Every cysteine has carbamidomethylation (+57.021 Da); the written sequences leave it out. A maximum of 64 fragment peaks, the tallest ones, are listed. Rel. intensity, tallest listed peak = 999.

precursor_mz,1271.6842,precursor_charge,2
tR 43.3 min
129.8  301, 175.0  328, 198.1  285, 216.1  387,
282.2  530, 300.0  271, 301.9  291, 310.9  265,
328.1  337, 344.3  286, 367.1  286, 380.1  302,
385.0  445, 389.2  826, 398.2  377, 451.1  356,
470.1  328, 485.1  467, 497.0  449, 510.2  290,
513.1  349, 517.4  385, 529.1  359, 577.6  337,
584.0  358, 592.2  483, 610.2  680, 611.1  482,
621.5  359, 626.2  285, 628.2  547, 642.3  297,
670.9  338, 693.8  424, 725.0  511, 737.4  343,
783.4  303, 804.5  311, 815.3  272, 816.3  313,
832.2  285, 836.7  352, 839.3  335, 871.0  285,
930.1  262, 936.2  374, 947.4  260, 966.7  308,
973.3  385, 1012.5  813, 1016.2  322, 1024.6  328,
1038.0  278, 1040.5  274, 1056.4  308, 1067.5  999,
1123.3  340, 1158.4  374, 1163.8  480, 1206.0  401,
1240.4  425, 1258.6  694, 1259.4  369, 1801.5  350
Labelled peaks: {"175.0": "y1+ +R", "389.2": "y3+ +LT", "517.4": "y5+ +GA", "1258.6": "y12+", "216.1": "b2+ +NT", "198.1": "b2-H2O+", "398.2": "b4-H2O+"}
Possible sequences:
* NTLSVLLETLEAPTEDSVLGALTR (confidence 0.90)
Formula: C110H188N28O40; Matched intensity: 13%; Backbone bonds with an ion: 5 of 23; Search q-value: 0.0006; Precursor neutral mass: 2541.354 Da; Stretches of unproven order: N1-T2, L3-A12, P13-L19, G20-A21, L22-T23

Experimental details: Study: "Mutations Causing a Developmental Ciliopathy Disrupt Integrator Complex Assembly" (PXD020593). Species in the dataset: Drosophila melanogaster and Homo sapiens. Enzyme used for proteolysis: trypsin. Tandem mass spectra were obtained on Orbitrap Fusion. The fragment scans are low resolution (about ±0.5 m/z).